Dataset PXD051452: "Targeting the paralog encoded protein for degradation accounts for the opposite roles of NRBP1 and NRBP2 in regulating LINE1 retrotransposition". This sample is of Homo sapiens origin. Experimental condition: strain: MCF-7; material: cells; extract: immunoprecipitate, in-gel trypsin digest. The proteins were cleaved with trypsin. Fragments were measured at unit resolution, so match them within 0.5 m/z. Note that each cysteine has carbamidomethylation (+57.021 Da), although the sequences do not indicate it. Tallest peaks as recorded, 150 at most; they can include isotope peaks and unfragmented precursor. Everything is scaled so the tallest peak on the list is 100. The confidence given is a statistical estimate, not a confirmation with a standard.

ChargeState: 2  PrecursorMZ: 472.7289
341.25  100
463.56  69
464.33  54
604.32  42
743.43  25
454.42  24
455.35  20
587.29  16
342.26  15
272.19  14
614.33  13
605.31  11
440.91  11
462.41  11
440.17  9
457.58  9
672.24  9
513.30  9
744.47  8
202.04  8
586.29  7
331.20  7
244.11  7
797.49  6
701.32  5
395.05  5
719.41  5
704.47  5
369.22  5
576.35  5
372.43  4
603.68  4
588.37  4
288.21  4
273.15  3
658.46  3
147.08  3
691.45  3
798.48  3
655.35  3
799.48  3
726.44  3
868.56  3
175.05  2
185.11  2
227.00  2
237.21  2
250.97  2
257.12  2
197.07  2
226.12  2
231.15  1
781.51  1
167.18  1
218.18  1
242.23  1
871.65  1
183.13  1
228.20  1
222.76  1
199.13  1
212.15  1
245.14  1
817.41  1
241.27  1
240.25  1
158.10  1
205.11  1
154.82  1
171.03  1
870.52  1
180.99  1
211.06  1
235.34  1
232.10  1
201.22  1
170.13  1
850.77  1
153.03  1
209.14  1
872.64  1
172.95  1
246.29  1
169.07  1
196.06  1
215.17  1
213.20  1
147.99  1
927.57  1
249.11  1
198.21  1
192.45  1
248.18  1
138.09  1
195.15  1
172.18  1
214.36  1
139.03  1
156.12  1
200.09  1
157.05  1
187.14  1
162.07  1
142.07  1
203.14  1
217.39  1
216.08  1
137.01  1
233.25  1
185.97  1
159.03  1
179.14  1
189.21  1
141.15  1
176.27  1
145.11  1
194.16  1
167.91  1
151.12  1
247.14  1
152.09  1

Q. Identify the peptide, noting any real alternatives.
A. SNECLPPK - very high

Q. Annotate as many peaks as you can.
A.
y1 147.08
b2-NH3 185.11
b2 202.04
y2 244.11
b3 331.20
y3 341.25
y6 2+ 372.43
y4 454.42
parent-H2O 2+ 463.56
a5 576.35
b5-H2O 586.29
b5-NH3 587.29
b5-NH3 M+1 588.37
b5 604.32
b5 M+1 605.31
y5 614.33
b6 701.32
y6-NH3 726.44
y6 743.43
y6 M+1 744.47

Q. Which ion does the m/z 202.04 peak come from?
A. m/z 202.04 is b2: the first 2 residues (SN), charge 1+.

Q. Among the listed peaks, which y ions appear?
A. y1, y2, y3, y4, y5 and y6.

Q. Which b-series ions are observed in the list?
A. b2, b3, b5 and b6.